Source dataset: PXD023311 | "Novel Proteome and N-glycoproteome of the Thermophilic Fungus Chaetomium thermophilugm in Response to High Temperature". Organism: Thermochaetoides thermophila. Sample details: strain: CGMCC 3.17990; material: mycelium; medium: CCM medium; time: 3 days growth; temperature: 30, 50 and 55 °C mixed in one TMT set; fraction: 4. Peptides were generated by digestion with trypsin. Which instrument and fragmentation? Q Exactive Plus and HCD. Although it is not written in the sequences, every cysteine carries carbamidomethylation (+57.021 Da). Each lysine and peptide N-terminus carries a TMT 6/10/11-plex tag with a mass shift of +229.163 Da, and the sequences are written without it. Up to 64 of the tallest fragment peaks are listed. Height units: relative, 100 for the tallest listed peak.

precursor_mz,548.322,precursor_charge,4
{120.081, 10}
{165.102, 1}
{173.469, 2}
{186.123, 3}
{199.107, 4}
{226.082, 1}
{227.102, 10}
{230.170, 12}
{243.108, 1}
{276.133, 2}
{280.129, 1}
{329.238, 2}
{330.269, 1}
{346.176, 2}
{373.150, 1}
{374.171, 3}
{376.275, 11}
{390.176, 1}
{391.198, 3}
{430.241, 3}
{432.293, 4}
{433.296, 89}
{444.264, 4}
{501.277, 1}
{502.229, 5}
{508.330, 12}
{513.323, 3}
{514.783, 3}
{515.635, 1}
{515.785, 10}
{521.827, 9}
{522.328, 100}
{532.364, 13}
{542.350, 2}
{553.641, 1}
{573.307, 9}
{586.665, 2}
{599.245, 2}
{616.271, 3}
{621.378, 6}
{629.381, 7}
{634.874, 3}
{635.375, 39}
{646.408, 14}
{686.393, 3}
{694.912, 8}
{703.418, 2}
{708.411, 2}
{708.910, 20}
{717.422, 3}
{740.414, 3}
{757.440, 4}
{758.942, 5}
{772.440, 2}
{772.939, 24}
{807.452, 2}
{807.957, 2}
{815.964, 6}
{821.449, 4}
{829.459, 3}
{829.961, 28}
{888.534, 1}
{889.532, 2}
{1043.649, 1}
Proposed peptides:
1) VDELKPEFQNVGK (prob. 0.99)
Modifications: only the fixed ones
Calculated mass: 2189.2665 Da
Share of listed intensity explained: 79%
Cleavages seen: 11 of 12
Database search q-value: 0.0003
Organism: Chaetomium thermophilum
Ions assigned:
376.275: y1 +K
433.296: y2 +G
532.364: y3 +V
646.408: y4 +N
329.238: b1 +V
444.264: b2 +D
573.307: b3 +E
686.393: b4 +L
1043.649: b5 +K
522.328: b5++
635.375: b7++ +PE
708.910: b8++ +F
772.939: b9++ +Q
829.961: b10++ +N
629.381: y4-NH3
757.440: y5-NH3
513.323: b5-H2O++
821.449: b10-NH3++
199.107: int(PE-CO)
227.102: int(PE)
243.108: int(QN)
276.133: int(FQ)
374.171: int(PEF)
390.176: int(FQN)
502.229: int(PEFQ)
616.271: int(PEFQN)
120.081: F immonium
230.170: whole tag